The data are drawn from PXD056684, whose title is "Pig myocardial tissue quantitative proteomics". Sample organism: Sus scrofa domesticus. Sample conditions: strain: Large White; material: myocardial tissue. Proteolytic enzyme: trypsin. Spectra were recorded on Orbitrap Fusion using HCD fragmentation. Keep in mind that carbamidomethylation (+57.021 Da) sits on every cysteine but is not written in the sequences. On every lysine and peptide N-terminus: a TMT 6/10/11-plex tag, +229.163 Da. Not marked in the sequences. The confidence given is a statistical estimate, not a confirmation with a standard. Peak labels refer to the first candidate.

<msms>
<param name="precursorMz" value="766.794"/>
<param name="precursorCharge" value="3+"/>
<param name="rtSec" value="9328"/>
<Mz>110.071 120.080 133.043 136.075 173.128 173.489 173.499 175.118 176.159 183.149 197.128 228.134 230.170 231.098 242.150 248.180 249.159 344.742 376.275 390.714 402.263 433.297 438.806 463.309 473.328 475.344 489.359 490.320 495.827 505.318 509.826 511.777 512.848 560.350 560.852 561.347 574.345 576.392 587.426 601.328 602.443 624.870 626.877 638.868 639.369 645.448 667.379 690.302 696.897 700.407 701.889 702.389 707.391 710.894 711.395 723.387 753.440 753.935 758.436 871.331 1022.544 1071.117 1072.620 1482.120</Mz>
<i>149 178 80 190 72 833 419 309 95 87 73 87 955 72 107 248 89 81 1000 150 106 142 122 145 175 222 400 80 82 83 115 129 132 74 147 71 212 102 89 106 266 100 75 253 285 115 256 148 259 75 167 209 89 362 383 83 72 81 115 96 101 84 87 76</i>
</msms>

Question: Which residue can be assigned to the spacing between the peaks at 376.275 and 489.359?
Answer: The residue matching the gap of 113.084 is leucine or isoleucine (L/I), residue mass 113.084.

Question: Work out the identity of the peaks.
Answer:
376.275	y1
230.170	cleaved tag
489.359	y2
711.395	b9^2+ isotope
710.894	b9^2+
639.369	b7^2+ isotope
602.443	y3
667.379	b8^2+
638.868	b7^2+
574.345	b6^2+
702.389	b9-H2O^2+ isotope
136.075	imm. Y
120.080	imm. F
701.889	b9-H2O^2+
758.436	b10-H2O^2+
509.826	b5^2+
587.426	b1

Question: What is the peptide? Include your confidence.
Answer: KLGFNEEGSLYILK (confidence 0.99)

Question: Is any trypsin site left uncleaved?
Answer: 1; cleavage was missed after K1.

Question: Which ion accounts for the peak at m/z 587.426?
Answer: m/z 587.426 is assigned as b1, that is, the first residue (K), charge 1+.

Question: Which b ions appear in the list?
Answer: b1, b5, b6, b7, b8 and b9.

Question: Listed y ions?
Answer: y1, y2 and y3.